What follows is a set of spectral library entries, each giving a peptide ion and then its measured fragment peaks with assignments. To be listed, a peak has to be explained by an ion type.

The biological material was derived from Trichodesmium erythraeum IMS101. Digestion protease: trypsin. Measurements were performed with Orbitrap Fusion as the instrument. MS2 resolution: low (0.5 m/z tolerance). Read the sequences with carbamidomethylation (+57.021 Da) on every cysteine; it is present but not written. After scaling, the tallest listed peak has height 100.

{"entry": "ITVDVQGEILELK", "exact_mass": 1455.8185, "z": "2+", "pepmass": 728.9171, "peakList": {"147.1": [22, "y1"],"187.0": [97, "a2"],"197.1": [60, "b2-H2O"],"215.1": [93, "b2"],"260.2": [32, "y2"],"296.2": [50, "b3-H2O"],"389.3": [30, "y3"],"411.2": [55, "b4-H2O"],"429.2": [41, "b4"],"502.3": [57, "y4"],"615.3": [31, "y5"],"801.4": [100, "y7"],"802.4": [49, "y7 M+1"],"929.5": [45, "y8"],"1028.5": [50, "y9"],"1029.6": [21, "y9 M+1"],"1143.6": [85, "y10"],"1144.6": [43, "y10 M+1"],"1242.6": [32, "y11"]}}
Match confidence: very high, 99%